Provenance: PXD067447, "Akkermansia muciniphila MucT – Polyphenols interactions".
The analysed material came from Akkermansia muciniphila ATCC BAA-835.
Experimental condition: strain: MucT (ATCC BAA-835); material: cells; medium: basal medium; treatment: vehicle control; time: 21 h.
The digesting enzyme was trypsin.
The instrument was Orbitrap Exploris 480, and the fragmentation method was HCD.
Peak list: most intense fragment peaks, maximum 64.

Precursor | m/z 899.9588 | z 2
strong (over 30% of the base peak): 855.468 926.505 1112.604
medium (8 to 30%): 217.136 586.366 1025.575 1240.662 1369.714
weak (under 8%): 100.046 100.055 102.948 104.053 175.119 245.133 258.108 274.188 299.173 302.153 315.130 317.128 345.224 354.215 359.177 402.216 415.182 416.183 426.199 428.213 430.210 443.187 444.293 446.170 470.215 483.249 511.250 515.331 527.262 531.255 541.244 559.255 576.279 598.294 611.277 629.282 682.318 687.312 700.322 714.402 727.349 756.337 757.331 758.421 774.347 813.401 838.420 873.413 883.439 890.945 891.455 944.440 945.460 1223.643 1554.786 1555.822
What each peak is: [(104.05, "immonium M"), (175.12, "y1"), (217.14, "a2"), (245.13, "b2"), (258.11, "internal EQ"), (274.19, "y2"), (299.17, "internal LGGA"), (302.15, "b3"), (315.13, "internal GGAE"), (345.22, "y3"), (359.18, "b4"), (402.22, "a5"), (430.21, "b5"), (444.29, "y4"), (511.25, "internal PGDAAV"), (515.33, "y5"), (541.24, "b6-H2O"), (559.26, "b6"), (586.37, "y6"), (687.31, "b7"), (756.34, "b8-H2O"), (758.42, "y8"), (774.35, "b8"), (855.47, "y9"), (873.41, "b9"), (890.95, "precursor-H2O^2"), (926.51, "y10"), (1025.58, "y11"), (1112.60, "y12"), (1223.64, "y13-NH3"), (1240.66, "y13"), (1369.71, "y14"), (1554.79, "y17")]
Sequences that fit: {"MLGGAEQSVAPGDAAVAVR": 0.99}
Molecular formula: C75H127N23O26S
Calculated monoisotopic mass: 1797.9043 Da
Mass error: -0.7 ppm
Cleavages seen: 16 of 18
Taxon: Akkermansia muciniphila
Neutral mass: 1797.903 Da
Order not fixed by the main ion series: M1-L2, G12-D13